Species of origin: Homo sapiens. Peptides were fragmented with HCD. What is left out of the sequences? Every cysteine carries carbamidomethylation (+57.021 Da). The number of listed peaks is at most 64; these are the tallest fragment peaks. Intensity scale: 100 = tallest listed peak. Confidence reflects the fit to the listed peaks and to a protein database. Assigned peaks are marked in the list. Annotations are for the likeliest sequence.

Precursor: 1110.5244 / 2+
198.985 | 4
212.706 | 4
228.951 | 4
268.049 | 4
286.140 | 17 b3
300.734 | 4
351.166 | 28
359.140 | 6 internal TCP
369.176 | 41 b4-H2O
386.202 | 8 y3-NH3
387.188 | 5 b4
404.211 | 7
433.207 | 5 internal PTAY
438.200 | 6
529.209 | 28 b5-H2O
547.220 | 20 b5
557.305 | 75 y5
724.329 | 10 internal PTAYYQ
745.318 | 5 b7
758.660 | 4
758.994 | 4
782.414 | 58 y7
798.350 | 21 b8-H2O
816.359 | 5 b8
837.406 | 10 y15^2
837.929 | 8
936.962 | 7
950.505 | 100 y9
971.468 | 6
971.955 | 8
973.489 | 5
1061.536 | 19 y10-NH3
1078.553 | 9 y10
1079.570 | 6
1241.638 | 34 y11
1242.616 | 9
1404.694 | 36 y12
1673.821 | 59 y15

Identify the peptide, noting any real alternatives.
- [Acetyl]-AATTCPTAYYQPAPQPGQQK (almost certain)

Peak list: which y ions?
y5, y7, y9, y10, y11, y12 and y15.

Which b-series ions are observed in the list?
b3, b4, b5, b7 and b8.

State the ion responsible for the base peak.
mz=950.505; ion=y9; description=the last 9 residues (PAPQPGQQK), charge 1+

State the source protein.
Transcription cofactor vestigial-like protein 3 (VGLL3, A8MV65), residues 24 to 43.